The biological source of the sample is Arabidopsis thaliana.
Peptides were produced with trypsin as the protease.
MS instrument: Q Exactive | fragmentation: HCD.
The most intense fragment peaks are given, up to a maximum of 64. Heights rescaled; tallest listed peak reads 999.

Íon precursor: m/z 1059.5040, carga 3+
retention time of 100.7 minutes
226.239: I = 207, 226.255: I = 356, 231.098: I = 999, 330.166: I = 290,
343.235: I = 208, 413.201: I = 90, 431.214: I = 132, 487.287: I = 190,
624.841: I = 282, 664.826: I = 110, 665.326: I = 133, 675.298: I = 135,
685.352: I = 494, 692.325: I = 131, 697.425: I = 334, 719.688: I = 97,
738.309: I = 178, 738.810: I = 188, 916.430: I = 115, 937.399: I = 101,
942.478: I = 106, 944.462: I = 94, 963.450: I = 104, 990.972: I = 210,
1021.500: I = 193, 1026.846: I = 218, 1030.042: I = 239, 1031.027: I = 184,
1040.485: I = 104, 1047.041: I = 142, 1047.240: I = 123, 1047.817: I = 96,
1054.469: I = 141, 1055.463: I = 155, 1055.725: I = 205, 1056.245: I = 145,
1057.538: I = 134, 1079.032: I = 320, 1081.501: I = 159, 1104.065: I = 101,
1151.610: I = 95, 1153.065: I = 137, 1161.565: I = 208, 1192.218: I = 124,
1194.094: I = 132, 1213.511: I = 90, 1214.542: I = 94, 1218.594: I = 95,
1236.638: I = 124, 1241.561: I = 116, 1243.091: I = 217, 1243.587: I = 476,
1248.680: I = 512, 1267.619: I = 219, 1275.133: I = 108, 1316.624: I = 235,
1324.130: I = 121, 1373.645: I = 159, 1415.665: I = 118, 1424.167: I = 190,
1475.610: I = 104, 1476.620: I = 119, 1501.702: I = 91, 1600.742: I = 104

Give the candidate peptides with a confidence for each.
TEVTNFYNQVGSHVANS[Phospho]PPGNWPIGSPVK
Reliability: 95%
Other candidates: none

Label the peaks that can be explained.
b2 = 231.10, y12 = 1248.68, y23^2 isotope = 1243.59, y7 = 697.43, b3 = 330.17, y12^2 = 624.84, y24^2 = 1316.62, prec-H3PO4^3 = 1026.85, y23^2 = 1243.09, y19^2 = 990.97, y3 = 343.24, y22^2 = 1161.57, y5 = 487.29, y26^2 = 1424.17, y25^2 = 1373.65, b6-NH3 = 675.30, y23-H3PO4^2 = 1194.09, b4 = 431.21, b6 = 692.33, y13 = 1415.67, y15 = 1600.74, b4-H2O = 413.20

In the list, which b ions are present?
b2, b3, b4 and b6.